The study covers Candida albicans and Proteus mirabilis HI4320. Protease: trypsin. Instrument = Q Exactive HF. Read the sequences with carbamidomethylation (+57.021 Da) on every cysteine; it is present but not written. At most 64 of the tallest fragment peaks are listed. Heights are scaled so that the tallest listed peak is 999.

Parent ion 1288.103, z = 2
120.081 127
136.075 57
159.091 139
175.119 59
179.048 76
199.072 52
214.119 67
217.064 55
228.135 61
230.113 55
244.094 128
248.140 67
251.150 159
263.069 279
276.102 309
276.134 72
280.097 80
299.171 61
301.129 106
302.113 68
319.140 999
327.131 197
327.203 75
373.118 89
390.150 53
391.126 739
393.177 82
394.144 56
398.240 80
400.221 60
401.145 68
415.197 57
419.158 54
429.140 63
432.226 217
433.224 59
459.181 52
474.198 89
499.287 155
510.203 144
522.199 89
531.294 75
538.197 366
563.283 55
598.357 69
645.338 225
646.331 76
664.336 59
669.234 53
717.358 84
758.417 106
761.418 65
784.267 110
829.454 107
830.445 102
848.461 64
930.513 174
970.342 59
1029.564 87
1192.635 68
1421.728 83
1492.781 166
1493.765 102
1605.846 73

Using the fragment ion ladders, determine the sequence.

Given a precursor m/z of 1288.103 and a charge of 2+, the neutral mass equals 2574.191 Da.

Reading from the C-terminal end, the y series starts at water plus a proton (19.018):
y2 319.140: +300.122 = maybe H + Y, or N + W; order not shown
y3 432.226: +113.086 = L/I
y4 531.294: +99.068 = V
y5 645.338: +114.044 = N
y6 758.417: +113.079 = L/I
y7 829.454: +71.037 = A
y8 930.513: +101.059 = T
y9 1029.564: +99.051 = V
y10 1192.635: +163.071 = Y
y12 1421.728: +229.093 = maybe Q + T; order not shown
y13 1492.781: +71.053 = A
y14 1605.846: +113.065 = L/I
Whole peptide (MH+) minus the last y ion: 969.35 = an open gap

Starting from a proton (1.007), the b series reads from the N-terminus:
b2 263.069: +262.062 = maybe D + M(+15.99), or M + M; order not shown
b3 391.126: +128.057 = Q
b4 538.197: +147.071 = F
b5 669.234: +131.037 = M
b6 784.267: +115.033 = D
b7 970.342: +186.075 = W

These singly charged ions give only part of the sequence: [262.062 Da]QFMDWLA[229.093 Da]YVTALNVL[300.122 Da]. I and L are not distinguished.

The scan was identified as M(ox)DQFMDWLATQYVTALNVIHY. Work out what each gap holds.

M(ox)D accounts for the 262.062 gap (calc. 262.062).
TQ accounts for the 229.093 gap (calc. 229.106).
HY accounts for the 300.122 gap (calc. 300.122).
Total: 2574.192 Da calculated, 2574.191 Da from the precursor.

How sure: 0.99
Interpreted peaks: 120.081 is imm F | 136.075 is imm Y | 159.091 is imm W | 199.072 is b(2)-64 | 214.119 is int. NV | 228.135 is int. LN | 230.113 is int. TQ | 244.094 is int. DQ | 248.140 is int. QF-28 | 251.150 is int. IH | 263.069 is b(2) | 276.134 is int. QF | 299.171 is int. ALN | 301.129 is y(2)-18 | 302.113 is int. DW | 319.140 is y(2) | 327.131 is b(3)-64 | 327.203 is int. LNV | 373.118 is b(3)-18 | 391.126 is b(3) | 393.177 is int. TQY | 394.144 is int. FMD | 398.240 is int. ALNV | 400.221 is int. TALN | 415.197 is int. DWL | 432.226 is y(3) | 474.198 is b(4)-64 | 510.203 is a(4) | 522.199 is int. DQFM | 531.294 is y(4) | 538.197 is b(4) | 645.338 is y(5) | 669.234 is b(5) | 758.417 is y(6) | 784.267 is b(6) | 829.454 is y(7) | 930.513 is y(8) | 970.342 is b(7) | 1029.564 is y(9) | 1192.635 is y(10) | 1421.728 is y(12) | 1492.781 is y(13) | 1605.846 is y(14)